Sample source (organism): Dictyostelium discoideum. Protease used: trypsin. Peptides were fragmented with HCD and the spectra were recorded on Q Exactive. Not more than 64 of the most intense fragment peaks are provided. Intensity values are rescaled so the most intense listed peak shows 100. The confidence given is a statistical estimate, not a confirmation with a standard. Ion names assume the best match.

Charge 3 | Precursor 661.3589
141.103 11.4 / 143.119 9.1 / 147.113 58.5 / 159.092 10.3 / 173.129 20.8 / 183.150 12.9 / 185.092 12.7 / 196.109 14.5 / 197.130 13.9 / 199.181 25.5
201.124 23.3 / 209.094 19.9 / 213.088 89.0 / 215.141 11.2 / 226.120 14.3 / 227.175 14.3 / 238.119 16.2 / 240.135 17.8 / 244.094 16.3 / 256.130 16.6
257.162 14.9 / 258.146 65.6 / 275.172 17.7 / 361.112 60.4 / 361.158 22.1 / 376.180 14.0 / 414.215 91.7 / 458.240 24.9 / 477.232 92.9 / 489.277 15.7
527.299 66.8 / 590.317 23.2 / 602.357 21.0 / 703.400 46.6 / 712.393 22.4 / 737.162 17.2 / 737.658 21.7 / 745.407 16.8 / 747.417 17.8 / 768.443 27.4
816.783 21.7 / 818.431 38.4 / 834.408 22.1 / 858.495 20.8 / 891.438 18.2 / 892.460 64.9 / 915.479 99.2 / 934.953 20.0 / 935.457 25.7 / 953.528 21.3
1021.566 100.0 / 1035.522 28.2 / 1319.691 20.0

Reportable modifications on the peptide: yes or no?
None.

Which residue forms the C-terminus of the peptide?
Lysine, symbol K.

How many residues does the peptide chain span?
Number of residues: 17.

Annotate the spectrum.
y8 = 915.48, y4 = 477.23, b3 = 414.22, internal-PD = 213.09, b4 = 527.30, y2-NH3 = 258.15, y1 = 147.11, y6 = 703.40, y7 = 818.43, b6 = 768.44, internal-LL-CO = 199.18, y8^2 = 458.24, internal-IS = 201.12, y5 = 590.32, b8 = 953.53, internal-IS-CO = 173.13, y2 = 275.17, internal-DQ = 244.09, y2-H2O = 257.16, internal-LL = 227.18, internal-PD-CO = 185.09

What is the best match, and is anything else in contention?
IYHLLQANNPDLISDQK
Assignment confidence: strong
Not ruled out: none found

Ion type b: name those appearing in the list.
b3, b4, b6 and b8.

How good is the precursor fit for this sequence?
The calculated m/z comes out at 661.3496, for an error of +14.1 ppm.